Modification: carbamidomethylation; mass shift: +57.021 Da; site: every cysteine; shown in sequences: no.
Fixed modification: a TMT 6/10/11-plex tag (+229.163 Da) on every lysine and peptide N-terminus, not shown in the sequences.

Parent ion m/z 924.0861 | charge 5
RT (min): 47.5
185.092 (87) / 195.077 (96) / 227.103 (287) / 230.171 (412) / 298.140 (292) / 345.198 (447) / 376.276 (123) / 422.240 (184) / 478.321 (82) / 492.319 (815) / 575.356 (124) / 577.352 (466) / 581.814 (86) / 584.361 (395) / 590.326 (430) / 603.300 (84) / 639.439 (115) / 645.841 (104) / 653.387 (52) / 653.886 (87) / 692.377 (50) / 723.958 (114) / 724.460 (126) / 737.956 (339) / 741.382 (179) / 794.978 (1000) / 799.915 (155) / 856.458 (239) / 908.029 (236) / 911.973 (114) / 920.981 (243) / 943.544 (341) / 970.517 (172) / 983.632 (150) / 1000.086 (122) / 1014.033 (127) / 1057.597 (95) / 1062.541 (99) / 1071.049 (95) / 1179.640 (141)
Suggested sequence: DPIAKPSPPINPEAIDTTCNSVELTW(kyn)QPPRHDGGSK
Confidence: 85%
Next best: none found
Calculated mass: 4615.3949 Da
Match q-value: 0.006
Organism: Mus musculus
Measured neutral mass: 4615.394 Da
Residues whose order the peaks leave open: P2-K5, P6-S7, P8-I10, P12-E13, T17-C19, T25-Q27, P28-H31, G33-S35
What each peak is: 376.276 is y1, 577.352 is y4, 692.377 is y5, 1179.640 is y9, 590.326 is y9 2+, 799.915 is y12 2+, 856.458 is y13 2+, 920.981 is y14 2+, 970.517 is y15 2+, 1014.033 is y16 2+, 1071.049 is y17 2+, 345.198 is b1, 983.632 is b5, 492.319 is b5 2+, 584.361 is b7 2+, 737.956 is b10 2+, 794.978 is b11 2+, 908.029 is b13 2+, 943.544 is b14 2+, 1000.086 is b15 2+, 1057.597 is b16 2+, 581.814 is y9-NH3 2+, 645.841 is y10-NH3 2+, 911.973 is y14-H2O 2+, 1062.541 is y17-NH3 2+, 575.356 is b7-H2O 2+, 185.092 is internal PS, 227.103 is internal PE, 298.140 is internal PEA, 422.240 is internal PPIN, 603.300 is internal PPRHD, 639.439 is internal PIAK, 230.171 is cleaved tag

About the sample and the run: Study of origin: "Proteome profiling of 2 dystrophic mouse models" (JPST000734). Organism(s): Mus musculus. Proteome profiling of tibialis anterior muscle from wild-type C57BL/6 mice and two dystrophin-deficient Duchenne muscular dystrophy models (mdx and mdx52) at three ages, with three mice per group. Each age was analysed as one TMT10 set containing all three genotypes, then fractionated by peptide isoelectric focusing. The sample: strain: C57BL/6 background; material: tibialis anterior muscle; health: mixed: healthy and Duchenne muscular dystrophy models; time: 80 weeks of age; multiplexed genotypes: wild type, mdx, mdx52 (3 mice each); fraction: IEF fraction 67. Protein cleavage by trypsin. Measured on Q Exactive (HCD).